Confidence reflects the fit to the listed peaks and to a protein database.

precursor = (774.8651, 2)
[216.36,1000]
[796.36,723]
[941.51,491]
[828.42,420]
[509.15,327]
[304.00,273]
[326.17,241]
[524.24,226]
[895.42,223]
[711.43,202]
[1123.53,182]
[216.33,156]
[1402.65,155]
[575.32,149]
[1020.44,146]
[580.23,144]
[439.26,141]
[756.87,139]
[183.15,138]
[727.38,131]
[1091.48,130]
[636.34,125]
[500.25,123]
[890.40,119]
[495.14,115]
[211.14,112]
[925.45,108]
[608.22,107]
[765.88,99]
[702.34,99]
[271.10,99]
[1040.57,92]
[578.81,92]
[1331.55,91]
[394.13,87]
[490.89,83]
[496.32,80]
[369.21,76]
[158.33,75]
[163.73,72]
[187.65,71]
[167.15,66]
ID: LC[+47.9847]EDVLTNIHTDK
Reliability: 85%
Chemical formula: C63H105N17O26S | Calculated mass: 1547.7137 Da | Mass error: +1.2 ppm | Share of listed intensity explained: 26% | Bond coverage: 6 of 12 | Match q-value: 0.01 | Protein: Protein NipSnap homolog 2 (nipsnap2, Q9PU58) | Position in protein: 92-104
Fragment annotation: b3 = 394.13; internal C[+47.9847]EDV = 495.14; y4 = 500.25; b4 = 509.15; a5 = 580.23; b5 = 608.22; y6 = 727.38; y7 = 828.42; y8 = 941.51; y9 = 1040.57

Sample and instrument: The sample was sourced from Danio rerio. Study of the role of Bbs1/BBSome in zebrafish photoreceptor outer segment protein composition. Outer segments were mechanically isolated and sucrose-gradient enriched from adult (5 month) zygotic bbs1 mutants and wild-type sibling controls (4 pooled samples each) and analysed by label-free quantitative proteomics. Experimental condition: material: photoreceptor outer segments (retina); genotype: bbs1 knockout; time: adult, 5 months; extract: sucrose gradient enriched outer segments. enzyme=trypsin. The instrument in this experiment was Q Exactive HF; ions were fragmented by HCD.